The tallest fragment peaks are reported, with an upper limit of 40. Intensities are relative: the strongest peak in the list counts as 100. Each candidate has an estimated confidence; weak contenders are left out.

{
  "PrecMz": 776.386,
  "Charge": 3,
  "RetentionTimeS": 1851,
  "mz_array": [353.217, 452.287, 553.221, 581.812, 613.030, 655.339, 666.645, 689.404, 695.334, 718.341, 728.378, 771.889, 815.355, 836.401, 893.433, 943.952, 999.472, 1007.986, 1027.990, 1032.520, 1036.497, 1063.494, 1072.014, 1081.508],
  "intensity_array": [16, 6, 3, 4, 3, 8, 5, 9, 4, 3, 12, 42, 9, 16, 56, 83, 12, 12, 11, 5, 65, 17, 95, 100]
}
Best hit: ALAGQTNESFFTANADALSSRR
Estimated confidence: 90%
Runners-up: none close
Elemental formula: C98H155N31O35 | Share of listed intensity explained: 72%
Fragment annotation: 1072.014 -> y20 2+, 943.952 -> y17 2+, 1036.497 -> y19 2+, 893.433 -> y16 2+, 771.889 -> y14 2+, 1063.494 -> y20-NH3 2+, 836.401 -> y15 2+, 1007.986 -> y18 2+, 999.472 -> y18-NH3 2+, 728.378 -> y13 2+, 1027.990 -> y19-NH3 2+, 689.404 -> y6

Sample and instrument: The sample analysed here came from Arabidopsis thaliana. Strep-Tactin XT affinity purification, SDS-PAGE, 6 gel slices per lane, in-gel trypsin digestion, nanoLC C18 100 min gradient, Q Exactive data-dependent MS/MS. The sample: material: rosette leaf, StrepTactin affinity eluate. The digesting enzyme was trypsin. These spectra were measured on Q Exactive.